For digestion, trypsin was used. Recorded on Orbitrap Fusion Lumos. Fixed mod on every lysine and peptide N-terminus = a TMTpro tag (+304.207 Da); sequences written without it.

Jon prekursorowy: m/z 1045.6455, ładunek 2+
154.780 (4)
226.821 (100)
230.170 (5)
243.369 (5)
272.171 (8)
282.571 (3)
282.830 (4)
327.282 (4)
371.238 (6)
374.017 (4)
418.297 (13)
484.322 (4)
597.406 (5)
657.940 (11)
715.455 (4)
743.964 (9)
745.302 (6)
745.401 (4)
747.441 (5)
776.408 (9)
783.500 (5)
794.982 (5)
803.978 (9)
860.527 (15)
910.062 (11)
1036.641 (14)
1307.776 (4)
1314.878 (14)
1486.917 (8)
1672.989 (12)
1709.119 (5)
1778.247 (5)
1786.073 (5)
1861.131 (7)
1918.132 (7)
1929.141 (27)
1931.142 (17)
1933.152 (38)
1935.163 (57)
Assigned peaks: 272.171 y2, 371.238 y3, 418.297 b1, 484.322 y4, 597.406 y5, 657.940 y9^2, 715.455 y10^2, 743.964 y11^2, 747.441 b9^2, 776.408 b5, 783.500 y7, 794.982 b10-18^2, 803.978 b10^2, 860.527 b11^2, 910.062 b12^2, 1036.641 precursor-18^2, 1307.776 b7, 1314.878 y9, 1486.917 y11, 1672.989 y13
Peptide call: LGEGDKVVSLIVPR
Probability: 0.99
Modified residues: only the fixed ones
Error: +0.4 ppm
Bonds covered: 9 of 13
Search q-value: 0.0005
Measured neutral mass: 2089.276 Da